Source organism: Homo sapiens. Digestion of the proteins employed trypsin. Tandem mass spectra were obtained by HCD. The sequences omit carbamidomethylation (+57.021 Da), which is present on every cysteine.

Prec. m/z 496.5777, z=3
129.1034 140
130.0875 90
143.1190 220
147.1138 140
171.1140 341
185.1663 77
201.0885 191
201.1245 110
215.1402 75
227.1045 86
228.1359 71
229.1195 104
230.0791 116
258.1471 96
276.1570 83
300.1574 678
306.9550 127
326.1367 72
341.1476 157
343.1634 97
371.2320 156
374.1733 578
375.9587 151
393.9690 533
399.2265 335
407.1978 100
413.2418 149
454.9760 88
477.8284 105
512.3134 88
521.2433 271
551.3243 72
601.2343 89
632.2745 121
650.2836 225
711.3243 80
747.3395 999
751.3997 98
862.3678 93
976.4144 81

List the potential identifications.
VAEVLNDPENMEK
ID confidence: 0.99

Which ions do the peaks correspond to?
147.1138 -> y1, 276.1570 -> y2, 407.1978 -> y3, 521.2433 -> y4, 650.2836 -> y5, 747.3395 -> y6, 374.1733 -> y6^2+, 862.3678 -> y7, 976.4144 -> y8, 171.1140 -> b2, 300.1574 -> b3, 399.2265 -> b4, 512.3134 -> b5, 129.1034 -> y1-H2O, 130.0875 -> y1-NH3, 258.1471 -> y2-H2O, 632.2745 -> y5-H2O, 143.1190 -> a2, 371.2320 -> a4, 201.0885 -> internal-AE, 201.1245 -> internal-EV-CO, 227.1045 -> internal-PE, 228.1359 -> internal-LN, 229.1195 -> internal-EV, 230.0791 -> internal-ND, 341.1476 -> internal-PEN, 343.1634 -> internal-LND, 413.2418 -> internal-AEVL, 601.2343 -> internal-PENME

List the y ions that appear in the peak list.
y1, y2, y3, y4, y5, y6, y7 and y8.

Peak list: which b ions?
b2, b3, b4 and b5.

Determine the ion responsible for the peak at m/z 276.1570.
The ion y2 gives the peak at m/z 276.1570; it corresponds to the last 2 residues (EK), charge 1+.